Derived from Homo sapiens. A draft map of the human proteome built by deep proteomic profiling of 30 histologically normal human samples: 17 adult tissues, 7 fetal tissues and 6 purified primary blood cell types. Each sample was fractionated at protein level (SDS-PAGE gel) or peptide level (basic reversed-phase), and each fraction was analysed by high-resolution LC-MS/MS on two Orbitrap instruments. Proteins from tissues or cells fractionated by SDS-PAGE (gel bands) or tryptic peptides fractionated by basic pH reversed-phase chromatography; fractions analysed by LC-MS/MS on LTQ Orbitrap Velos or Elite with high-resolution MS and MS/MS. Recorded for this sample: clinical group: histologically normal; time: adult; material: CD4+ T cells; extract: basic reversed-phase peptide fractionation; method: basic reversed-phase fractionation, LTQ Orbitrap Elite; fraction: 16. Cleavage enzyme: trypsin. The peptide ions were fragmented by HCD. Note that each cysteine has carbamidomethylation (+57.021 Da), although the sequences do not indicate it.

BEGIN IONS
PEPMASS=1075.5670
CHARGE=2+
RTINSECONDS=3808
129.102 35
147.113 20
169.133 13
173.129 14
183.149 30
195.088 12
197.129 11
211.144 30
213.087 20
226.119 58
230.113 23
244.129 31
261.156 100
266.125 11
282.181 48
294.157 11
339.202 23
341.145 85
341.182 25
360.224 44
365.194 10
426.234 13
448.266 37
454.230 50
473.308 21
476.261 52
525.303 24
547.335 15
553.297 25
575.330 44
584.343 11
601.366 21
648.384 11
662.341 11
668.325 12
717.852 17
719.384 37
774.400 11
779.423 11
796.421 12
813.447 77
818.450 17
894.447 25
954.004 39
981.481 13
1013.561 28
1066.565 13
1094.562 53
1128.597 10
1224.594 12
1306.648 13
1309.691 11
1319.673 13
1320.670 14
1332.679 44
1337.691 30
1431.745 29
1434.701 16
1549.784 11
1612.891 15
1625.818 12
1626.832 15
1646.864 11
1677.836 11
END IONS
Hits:
#1 [+43.0058]-TVPLAGHVGFDSLPDQLVNK (99%)
Elemental formula: C96H152N26O30 | Protein: Septin-6 (SEPTIN6, Q14141) | Precursor neutral mass: 2149.119 Da | Stretches of unproven order: T1-V2, L4-A5, G6-H7, G9-F10, P14-D15
Fragment ions: 261.156 [y2]; 341.145 [int(PDQ)]; 813.447 [y7]; 226.119 [b2-H2O]; 476.261 [int(PLAGH)]; 454.230 [int(LPDQ)]; 282.181 [int(PLA)]; 360.224 [y3]; 575.330 [int(PLAGHV)]; 1332.679 [y12]; 954.004 [y18++]; 719.384 [b7]; 129.102 [y1-H2O]; 244.129 [b2]; 1337.691 [b13]; 211.144 [int(PL)]; 183.149 [int(PL-CO)]; 1431.745 [y13]; 1013.561 [y9]; 553.297 [int(PDQLV)]; 341.182 [b3]; 525.303 [b5]; 339.202 [int(PLAG)]; 473.308 [y4]; 601.366 [y5]; 147.113 [y1]; 213.087 [int(PD)]; 818.450 [b8]; 1626.832 [y15 13C]; 1320.670 [b13-H2O 13C]; 1066.565 [precursor-H2O++]; 1319.673 [b13-H2O]; 169.133 [int(VP-CO)]; 1625.818 [y15]; 1224.594 [b12]; 796.421 [y7-NH3]; 195.088 [int(GH)]; 294.157 [int(GHV)]; 584.343 [y5-NH3]; 1309.691 [a13]; 197.129 [int(VP)]; 1677.836 [b16]; 266.125 [int(AGH)]; 1128.597 [y10]; 365.194 [int(AGHV)]